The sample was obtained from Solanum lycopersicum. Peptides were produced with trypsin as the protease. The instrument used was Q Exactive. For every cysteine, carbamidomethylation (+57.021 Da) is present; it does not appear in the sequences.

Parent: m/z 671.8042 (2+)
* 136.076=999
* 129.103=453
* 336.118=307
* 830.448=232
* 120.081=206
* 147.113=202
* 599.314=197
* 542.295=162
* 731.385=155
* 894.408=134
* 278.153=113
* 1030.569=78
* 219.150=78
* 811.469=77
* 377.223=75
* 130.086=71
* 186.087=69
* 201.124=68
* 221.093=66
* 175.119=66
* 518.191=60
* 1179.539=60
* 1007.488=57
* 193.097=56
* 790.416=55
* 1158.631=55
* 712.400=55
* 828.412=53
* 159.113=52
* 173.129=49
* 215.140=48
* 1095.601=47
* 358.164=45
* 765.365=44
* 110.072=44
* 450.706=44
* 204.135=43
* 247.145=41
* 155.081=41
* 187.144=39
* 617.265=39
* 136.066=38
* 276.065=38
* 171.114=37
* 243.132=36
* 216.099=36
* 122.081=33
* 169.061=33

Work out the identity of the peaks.
147.113 -> y1 +K, 278.153 -> y2 +M, 377.223 -> y3 +V, 765.365 -> y6 +DCI, 894.408 -> y7 +E, 1007.488 -> y8 +L, 1179.539 -> y10 +GD, 221.093 -> b2 +YG, 336.118 -> b3 +D, 129.103 -> y1-18, 130.086 -> y1-17, 193.097 -> a2, 215.140 -> internal LE-28, 243.132 -> internal LE, 276.065 -> internal DC, 358.164 -> internal DLE, 518.191 -> internal LEDC, 136.076 -> immonium Y

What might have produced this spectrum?
YGDLEDCIVMK
Estimated confidence: 0.99
Likely co-fragmented peptide: GQQSLVTWATPR (2+), giving 175.119 -> y1, 186.087 -> b2, 731.385 -> y6, 830.448 -> y7, 1030.569 -> y9, 1158.631 -> y10